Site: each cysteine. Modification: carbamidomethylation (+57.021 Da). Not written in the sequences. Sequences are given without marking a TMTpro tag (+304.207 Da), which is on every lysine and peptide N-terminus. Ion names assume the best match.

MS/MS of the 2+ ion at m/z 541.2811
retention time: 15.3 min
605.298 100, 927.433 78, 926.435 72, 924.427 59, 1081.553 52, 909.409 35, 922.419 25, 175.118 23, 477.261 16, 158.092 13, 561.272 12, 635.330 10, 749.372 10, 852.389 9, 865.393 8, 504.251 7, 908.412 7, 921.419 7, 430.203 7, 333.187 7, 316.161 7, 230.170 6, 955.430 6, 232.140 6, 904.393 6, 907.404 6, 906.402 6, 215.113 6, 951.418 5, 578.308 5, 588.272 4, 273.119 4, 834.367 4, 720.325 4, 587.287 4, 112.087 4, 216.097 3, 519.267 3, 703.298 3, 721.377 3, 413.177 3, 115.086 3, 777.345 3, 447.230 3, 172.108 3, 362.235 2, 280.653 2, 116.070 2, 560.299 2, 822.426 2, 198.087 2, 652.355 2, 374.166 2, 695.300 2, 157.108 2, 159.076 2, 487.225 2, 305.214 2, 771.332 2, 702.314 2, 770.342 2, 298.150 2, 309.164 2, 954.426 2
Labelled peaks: 175.118: y1 +R | 232.140: y2 +G | 333.187: y3 +T | 447.230: y4 +N | 504.251: y5 +G | 605.298: y6 +T | 720.325: y7 +D | 362.235: b1 +G | 477.261: b2 +D | 578.308: b3 +T | 635.330: b4 +G | 749.372: b5 +N | 157.108: y1-H2O | 158.092: y1-NH3 | 215.113: y2-NH3 | 316.161: y3-NH3 | 430.203: y4-NH3 | 487.225: y5-NH3 | 587.287: y6-H2O | 588.272: y6-NH3 | 702.314: y7-H2O | 703.298: y7-NH3 | 560.299: b3-H2O | 721.377: a5 | 1081.553: precursor | 273.119: int(TGN) | 374.166: int(TGNT) | 112.087: Imm-R-NH3 | 305.214: tag ion
Top hit: GDTGNTGR [99%]
Modified residues: only the fixed ones; Calculated mass: 1080.5484 Da; Mass error: -0.7 ppm; Matched intensity: 44%; Bonds covered: 7 of 7; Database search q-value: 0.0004; Protein: Collagen alpha-2(I) chain (Col1a2, Q01149); Residues: 670-677; Protein's organism: Mus musculus; Neutral mass: 1080.548 Da

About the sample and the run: The sample was sourced from Mus musculus. Conditions of this sample: material: chondrocytes; extract: total protein (unenriched); fraction: 12. Digestion of the proteins employed trypsin. The spectra were recorded on Orbitrap Fusion Lumos.